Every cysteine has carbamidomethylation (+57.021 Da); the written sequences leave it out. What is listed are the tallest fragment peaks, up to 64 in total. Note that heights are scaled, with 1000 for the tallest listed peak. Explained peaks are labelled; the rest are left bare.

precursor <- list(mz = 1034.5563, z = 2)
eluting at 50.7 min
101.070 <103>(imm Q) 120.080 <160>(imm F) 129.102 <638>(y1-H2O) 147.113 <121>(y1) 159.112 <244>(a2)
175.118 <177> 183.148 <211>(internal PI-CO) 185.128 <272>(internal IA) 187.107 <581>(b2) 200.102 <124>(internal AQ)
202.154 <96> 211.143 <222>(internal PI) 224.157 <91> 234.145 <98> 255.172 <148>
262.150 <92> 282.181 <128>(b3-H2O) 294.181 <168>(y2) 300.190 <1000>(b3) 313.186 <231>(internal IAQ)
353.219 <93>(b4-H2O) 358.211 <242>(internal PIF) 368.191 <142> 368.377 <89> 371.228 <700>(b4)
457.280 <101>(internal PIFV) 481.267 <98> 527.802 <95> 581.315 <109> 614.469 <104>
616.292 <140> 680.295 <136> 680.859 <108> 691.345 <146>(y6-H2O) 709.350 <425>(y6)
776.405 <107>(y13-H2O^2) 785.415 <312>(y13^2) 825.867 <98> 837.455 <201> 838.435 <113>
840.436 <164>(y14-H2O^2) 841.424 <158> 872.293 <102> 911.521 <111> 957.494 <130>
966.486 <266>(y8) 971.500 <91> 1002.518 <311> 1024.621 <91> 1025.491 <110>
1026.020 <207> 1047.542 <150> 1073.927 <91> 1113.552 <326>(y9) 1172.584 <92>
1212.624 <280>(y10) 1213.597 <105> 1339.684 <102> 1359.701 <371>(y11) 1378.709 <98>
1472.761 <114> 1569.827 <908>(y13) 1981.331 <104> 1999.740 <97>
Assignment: SVIAQPIFVFEKGEQTFK
Match probability: 99%
Explained intensity: 66%
Observed mass: 2067.098 Da
Order taken from the database: S1-V2, P6-I7, E11-K12, G13-T16

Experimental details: Fragmentation: HCD. No biological sample was used; the peptides were synthesised.